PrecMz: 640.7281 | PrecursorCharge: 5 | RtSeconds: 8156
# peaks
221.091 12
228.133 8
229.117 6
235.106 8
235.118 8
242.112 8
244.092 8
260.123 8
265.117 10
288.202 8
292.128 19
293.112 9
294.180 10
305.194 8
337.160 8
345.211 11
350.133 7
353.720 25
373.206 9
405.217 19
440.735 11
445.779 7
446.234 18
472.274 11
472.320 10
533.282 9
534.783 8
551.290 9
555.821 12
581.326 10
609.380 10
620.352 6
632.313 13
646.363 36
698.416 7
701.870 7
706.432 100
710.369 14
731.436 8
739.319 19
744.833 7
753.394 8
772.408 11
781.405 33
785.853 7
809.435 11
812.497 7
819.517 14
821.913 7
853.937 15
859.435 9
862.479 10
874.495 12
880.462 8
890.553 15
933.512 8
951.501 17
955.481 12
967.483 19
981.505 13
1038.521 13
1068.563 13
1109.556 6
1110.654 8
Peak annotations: 242.112 = b3-H2O; 260.123 = b3; 288.202 = y2; 292.128 = int GYA; 305.194 = y5^2+; 345.211 = a4; 350.133 = int YEG; 353.720 = y6^2+; 373.206 = b4; 445.779 = y8^2+; 472.274 = b5; 472.320 = y4; 555.821 = y10^2+; 609.380 = y5; 701.870 = y12^2+; 706.432 = y6; 744.833 = b15^2+; 819.517 = y7; 890.553 = y8
Best hit: TTGIVM[Oxidation]DSGDGVTHTVPIYEGYALPHAILR
Conf.: 0.90
Runners-up: nothing close
Mods: oxidation on M6
Precursor error: +0.7 ppm
Explained intensity: 36%

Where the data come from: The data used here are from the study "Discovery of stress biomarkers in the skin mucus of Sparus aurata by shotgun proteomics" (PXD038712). The sample originates from Sparus aurata. Recorded for this sample: material: skin mucus; treatment: hypoxia. Cleaved with trypsin. Spectra were acquired on Q Exactive.